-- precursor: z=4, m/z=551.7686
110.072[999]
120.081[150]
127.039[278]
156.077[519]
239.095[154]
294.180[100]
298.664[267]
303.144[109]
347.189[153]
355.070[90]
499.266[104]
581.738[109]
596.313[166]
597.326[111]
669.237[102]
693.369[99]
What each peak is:
110.072 imm(H)
120.081 imm(F)
156.077 y1
294.180 int. PPV
298.664 y5²⁺
303.144 y2
347.189 y6²⁺
499.266 y4
581.738 b10²⁺
596.313 y5
669.237 b6
693.369 y6
ID: DDHSVDIENHVIHPPPVFH
Reliability: 0.90
Molecular formula: C99H142N28O30 | Calculated mass: 2203.0447 Da | Matched intensity: 82% | Protein: GPI anchored protein, putative (AFUA_4G09600, Q4WPK6) | Precursor neutral mass: 2203.045 Da | Order not shown by the fragments: D1-D6, I7-H10, V11-H13, P16-V17

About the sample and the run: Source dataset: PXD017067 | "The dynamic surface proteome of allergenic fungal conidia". The enzyme used for digestion was trypsin. The instrument used was Q Exactive.